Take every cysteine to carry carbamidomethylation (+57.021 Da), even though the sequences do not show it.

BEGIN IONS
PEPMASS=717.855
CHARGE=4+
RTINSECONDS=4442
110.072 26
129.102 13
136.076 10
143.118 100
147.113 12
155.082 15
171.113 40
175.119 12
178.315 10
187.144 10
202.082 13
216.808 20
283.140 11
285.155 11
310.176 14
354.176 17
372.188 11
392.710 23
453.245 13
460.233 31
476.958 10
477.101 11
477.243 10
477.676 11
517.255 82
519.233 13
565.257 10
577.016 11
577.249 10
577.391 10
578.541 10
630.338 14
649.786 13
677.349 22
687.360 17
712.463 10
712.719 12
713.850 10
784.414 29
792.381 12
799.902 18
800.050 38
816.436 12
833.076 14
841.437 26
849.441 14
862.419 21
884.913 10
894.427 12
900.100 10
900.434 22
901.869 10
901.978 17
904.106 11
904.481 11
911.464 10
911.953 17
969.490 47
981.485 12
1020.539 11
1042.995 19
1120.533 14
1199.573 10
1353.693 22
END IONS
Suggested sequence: GLNSVGGGGPHNPFSHPSSIGAGPGIGPMGR (90%)
Modified residues: none; Chemical formula: C123H190N40O38S; Theoretical neutral mass: 2867.3885 Da; Bond coverage: 14 of 30; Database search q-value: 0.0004; Species: Phaffia rhodozyma; Observed mass: 2867.391 Da
Fragment matches: 143.118 is a2; 517.255 is y5; 969.490 is y11; 171.113 is b2; 800.050 is y26 3+; 460.233 is y4; 784.414 is y8; 110.072 is imm. H; 841.437 is y9; 392.710 is y8 2+; 677.349 is y15 2+; 1353.693 is y15; 900.434 is y29 3+ isotope; 1042.995 is b23 2+; 354.176 is b4-H2O; 687.360 is y7; 155.082 is int(GP); 833.076 is y27 3+; 630.338 is y6; 453.245 is b5-H2O; 202.082 is int(NS); 175.119 is y1; 285.155 is b3; 372.188 is b4; 283.140 is int(GAGP); 900.100 is y29 3+; 884.913 is b19-H2O 2+; 911.464 is y19 2+; 1199.573 is y26 2+

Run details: The sample was obtained from Phaffia rhodozyma. The sample: strain: CBS 6938; material: cells; time: 12 h culture; extract: K-ε-GG ubiquitin remnant peptide enrichment. Proteins were digested with trypsin. The fragmentation method was HCD, and the measurements were made on Q Exactive HF-X.